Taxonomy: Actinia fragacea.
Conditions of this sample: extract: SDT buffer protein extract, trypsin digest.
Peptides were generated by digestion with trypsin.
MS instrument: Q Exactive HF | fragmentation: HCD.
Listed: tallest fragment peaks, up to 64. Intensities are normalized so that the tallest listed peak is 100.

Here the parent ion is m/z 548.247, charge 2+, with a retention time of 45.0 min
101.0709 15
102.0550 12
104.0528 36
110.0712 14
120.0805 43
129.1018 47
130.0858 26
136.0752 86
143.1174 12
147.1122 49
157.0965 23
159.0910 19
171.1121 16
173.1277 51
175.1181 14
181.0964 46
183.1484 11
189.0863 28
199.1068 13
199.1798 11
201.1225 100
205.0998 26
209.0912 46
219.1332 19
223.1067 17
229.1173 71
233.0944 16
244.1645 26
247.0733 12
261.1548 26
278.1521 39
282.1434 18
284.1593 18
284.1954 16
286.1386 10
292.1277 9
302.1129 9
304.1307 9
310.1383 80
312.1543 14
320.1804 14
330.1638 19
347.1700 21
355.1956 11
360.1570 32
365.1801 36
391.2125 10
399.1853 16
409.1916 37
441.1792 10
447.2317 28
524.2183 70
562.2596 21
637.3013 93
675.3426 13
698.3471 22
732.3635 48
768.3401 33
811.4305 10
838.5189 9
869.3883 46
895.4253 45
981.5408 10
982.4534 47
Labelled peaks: 102.0550 = a(1), 104.0528 = immonium M, 129.1018 = y(1)-H2O, 130.0858 = y(1)-NH3, 147.1122 = y(1), 199.1068 = a(2), 209.0912 = b(2)-H2O, 278.1521 = y(2), 310.1383 = b(3)-H2O, 360.1570 = int MID, 409.1916 = y(3), 441.1792 = b(4)-H2O, 524.2183 = y(4), 637.3013 = y(5), 768.3401 = y(6), 869.3883 = y(7)
Candidates, best first:
- EPTMIDMMK, confident
Modified residues: none
Chemical formula: C45H78N10O15S3
Share of listed intensity explained: 36%
Bonds covered: 7 of 8
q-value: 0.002
Protein: Deoxynucleoside triphosphate triphosphohydrolase SAMHD1-like (LOC116299487, A0A6P8I7M4)
Stretches of unproven order: E1-P2